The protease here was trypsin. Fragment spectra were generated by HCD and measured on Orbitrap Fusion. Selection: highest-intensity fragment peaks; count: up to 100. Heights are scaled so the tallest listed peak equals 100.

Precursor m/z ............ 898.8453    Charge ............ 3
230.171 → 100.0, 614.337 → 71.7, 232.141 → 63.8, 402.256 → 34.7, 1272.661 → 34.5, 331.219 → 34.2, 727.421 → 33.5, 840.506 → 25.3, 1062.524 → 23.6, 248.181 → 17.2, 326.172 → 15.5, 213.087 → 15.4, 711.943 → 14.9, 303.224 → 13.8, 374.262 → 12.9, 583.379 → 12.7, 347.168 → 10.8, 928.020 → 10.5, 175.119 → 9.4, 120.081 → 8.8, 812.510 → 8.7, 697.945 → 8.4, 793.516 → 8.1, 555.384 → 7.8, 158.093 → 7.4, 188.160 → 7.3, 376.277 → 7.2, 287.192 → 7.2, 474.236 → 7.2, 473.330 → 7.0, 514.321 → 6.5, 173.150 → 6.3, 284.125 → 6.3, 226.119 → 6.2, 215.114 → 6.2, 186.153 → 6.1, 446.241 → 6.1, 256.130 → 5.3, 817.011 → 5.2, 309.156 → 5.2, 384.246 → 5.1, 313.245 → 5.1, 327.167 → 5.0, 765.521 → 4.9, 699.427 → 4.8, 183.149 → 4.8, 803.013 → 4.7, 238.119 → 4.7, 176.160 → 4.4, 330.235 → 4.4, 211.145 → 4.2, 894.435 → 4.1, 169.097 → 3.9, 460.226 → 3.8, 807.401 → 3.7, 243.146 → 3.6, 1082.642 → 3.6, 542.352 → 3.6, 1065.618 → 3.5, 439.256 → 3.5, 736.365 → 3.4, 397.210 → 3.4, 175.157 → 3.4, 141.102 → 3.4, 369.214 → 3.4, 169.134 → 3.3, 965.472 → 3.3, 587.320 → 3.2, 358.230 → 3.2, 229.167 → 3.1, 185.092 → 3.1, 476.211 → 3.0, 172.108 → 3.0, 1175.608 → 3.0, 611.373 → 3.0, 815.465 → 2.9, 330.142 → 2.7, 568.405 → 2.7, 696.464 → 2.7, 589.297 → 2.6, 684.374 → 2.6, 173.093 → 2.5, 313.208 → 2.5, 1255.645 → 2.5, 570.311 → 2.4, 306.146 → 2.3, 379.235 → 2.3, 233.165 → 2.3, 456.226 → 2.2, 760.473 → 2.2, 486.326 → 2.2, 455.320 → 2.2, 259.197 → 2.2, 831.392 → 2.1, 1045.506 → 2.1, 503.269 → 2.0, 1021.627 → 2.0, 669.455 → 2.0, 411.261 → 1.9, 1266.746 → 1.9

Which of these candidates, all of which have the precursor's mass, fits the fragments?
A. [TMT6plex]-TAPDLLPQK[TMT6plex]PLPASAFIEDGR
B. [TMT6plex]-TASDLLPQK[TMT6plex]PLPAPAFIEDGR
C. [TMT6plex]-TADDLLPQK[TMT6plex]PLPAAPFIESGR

Option A. The b and y ion matches total 23 for A, 9 for B and 4 for C.

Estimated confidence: secure
Peak annotations:
cleaved tag 230.171
b(4) 614.337
y(2) 232.141
b(2) 402.256
y(12) 1272.661
b(1) 331.219
b(5) 727.421
b(6) 840.506
y(10) 1062.524
int. PDL 326.172
int. PD 213.087
b(9)++ 711.943
a(1) 303.224
a(2) 374.262
int. PQK[TMT6plex] 583.379
y(3) 347.168
y(15)++ 928.020
y(1) 175.119
Imm-F 120.081
a(6) 812.510
int. PQK[TMT6plex]PL 793.516
y(1)-NH3 158.093
y(9)-H2O++ 474.236
int. APD 284.125
int. PQ 226.119
y(2)-NH3 215.114
int. PAS 256.130
b(11)++ 817.011
b(2)-H2O 384.246
int. PASA 327.167
a(5) 699.427
int. LP-CO 183.149
int. PAS-H2O 238.119
int. LP 211.145
y(8) 894.435
int. AP 169.097
y(7) 807.401
b(8) 1065.618
int. PDLL 439.256
y(6) 736.365
int. APDL 397.210
int. AP-CO 141.102
int. LPAS 369.214
y(9) 965.472
int. PASAFI 587.320
int. PD-CO 185.092
y(4) 476.211
y(11) 1175.608
y(13)++ 815.465
y(3)-NH3 330.142
int. K[TMT6plex]PL 568.405
int. LPQK[TMT6plex] 696.464
y(5) 589.297
y(12)-NH3 1255.645
int. SAF 306.146
int. PLPA 379.235
b(10)++ 760.473
int. QK[TMT6plex] 486.326
int. K[TMT6plex]P 455.320
y(10)-NH3 1045.506